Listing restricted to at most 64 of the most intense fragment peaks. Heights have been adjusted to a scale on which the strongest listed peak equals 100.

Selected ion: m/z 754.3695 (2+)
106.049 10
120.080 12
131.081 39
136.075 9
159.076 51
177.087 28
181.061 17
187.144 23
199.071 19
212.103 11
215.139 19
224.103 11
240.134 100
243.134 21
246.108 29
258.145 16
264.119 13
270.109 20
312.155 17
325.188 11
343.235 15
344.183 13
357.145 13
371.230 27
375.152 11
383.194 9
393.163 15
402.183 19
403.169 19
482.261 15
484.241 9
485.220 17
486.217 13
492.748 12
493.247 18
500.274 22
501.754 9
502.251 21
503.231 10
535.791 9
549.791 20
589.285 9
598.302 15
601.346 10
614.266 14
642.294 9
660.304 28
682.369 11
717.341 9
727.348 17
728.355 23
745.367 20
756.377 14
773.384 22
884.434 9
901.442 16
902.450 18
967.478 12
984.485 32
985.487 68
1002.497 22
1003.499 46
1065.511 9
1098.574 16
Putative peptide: ASVLEC[Carbamidomethyl]IQTIESAS
Chance of being right: 99%
Calculated mass: 1506.7236 Da | Error: +0.6 ppm | Backbone bonds with an ion: 12 of 13 | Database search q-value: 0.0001 | Species: Pisum sativum | Precursor neutral mass: 1506.724 Da
Matched peaks: 106.049: y1; 131.081: a2; 159.076: b2; 177.087: y2; 187.144: internal TI-CO; 215.139: internal TI; 240.134: b3-H2O; 243.134: internal LE; 246.108: y3-H2O; 258.145: b3; 264.119: y3; 343.235: a4; 344.183: internal TIE; 371.230: b4; 375.152: y4-H2O; 393.163: y4; 402.183: internal C[Carbamidomethyl]IQ; 482.261: b5-H2O; 500.274: b5; 503.231: internal C[Carbamidomethyl]IQT; 589.285: y6-H2O; 642.294: b6-H2O; 660.304: b6; 717.341: y7-H2O; 745.367: parent-H2O^2; 773.384: b7; 884.434: b8-NH3; 901.442: b8; 902.450: b8 isotope; 984.485: b9-H2O; 1002.497: b9

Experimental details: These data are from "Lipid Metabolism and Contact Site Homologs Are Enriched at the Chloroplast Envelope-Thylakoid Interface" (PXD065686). Origin (species): Lathyrus oleraceus. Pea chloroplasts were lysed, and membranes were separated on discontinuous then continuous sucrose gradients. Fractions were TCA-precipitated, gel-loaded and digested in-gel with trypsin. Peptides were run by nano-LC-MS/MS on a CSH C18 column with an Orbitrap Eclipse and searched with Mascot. Conditions of this sample: material: chloroplast membrane fraction; extract: sucrose gradient membrane fraction, in-gel tryptic digest. Proteins were digested with trypsin. The instrument was Orbitrap Eclipse.